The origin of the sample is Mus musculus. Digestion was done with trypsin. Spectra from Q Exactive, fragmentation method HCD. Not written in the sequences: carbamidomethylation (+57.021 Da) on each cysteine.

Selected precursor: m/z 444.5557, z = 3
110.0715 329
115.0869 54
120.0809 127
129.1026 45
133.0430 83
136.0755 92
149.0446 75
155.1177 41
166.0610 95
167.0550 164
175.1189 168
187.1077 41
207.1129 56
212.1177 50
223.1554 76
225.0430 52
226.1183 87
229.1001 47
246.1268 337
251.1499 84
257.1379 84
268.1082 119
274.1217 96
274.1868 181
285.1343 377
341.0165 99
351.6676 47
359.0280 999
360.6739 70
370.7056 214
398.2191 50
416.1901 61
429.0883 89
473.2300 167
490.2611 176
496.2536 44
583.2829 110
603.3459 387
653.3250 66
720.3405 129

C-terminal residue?
Arginine (R)

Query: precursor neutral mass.
1330.645 Da, i.e. (m/z − 1.00728) × 3.

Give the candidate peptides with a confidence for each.
CLIPQHSGTYR
Probability: 0.99

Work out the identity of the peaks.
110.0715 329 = immonium H
115.0869 54 = none
120.0809 127 = none
129.1026 45 = none
133.0430 83 = a1
136.0755 92 = immonium Y
149.0446 75 = none
155.1177 41 = none
166.0610 95 = none
167.0550 164 = none
175.1189 168 = y1
187.1077 41 = none
207.1129 56 = none
212.1177 50 = none
223.1554 76 = none
225.0430 52 = none
226.1183 87 = none
229.1001 47 = none
246.1268 337 = a2
251.1499 84 = none
257.1379 84 = none
268.1082 119 = none
274.1217 96 = b2
274.1868 181 = none
285.1343 377 = none
341.0165 99 = none
351.6676 47 = y6-H2O 2+
359.0280 999 = none
360.6739 70 = y6 2+
370.7056 214 = none
398.2191 50 = none
416.1901 61 = y7-NH3 2+
429.0883 89 = none
473.2300 167 = y8 2+
490.2611 176 = none
496.2536 44 = y4
583.2829 110 = y5
603.3459 387 = none
653.3250 66 = none
720.3405 129 = y6

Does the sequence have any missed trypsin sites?
No missed cleavages.

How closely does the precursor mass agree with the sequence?
The theoretical value, m/z 444.5557, yields a relative error of 0.0 ppm.

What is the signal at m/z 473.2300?
The signal at m/z 473.2300 corresponds to y8 2+, namely the last 8 residues (PQHSGTYR), charge 2+.

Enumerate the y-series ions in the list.
y1, y4, y5, y6 and y8.